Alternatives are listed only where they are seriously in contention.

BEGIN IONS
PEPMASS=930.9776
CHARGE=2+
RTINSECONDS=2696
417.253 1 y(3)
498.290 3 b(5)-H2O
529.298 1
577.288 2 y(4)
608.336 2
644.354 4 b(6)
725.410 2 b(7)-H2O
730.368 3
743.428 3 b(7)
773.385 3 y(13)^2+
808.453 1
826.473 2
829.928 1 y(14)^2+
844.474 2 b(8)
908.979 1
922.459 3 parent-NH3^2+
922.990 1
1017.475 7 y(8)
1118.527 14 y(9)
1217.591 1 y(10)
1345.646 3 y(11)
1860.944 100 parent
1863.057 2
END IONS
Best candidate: TTLSIQVTPEVDC(cam)NRK [0.99]
Calculated mass: 1859.9411 Da | Error: -0.2 ppm | Share of listed intensity explained: 92% | Cleavages seen: 8 of 15 | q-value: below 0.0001 | Neutral mass: 1859.941 Da | Stretches of unproven order: S4-I5, P9-D12, N14-K16

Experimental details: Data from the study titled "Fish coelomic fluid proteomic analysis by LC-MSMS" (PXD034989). The digest was prepared with trypsin. The instrument used was timsTOF Pro.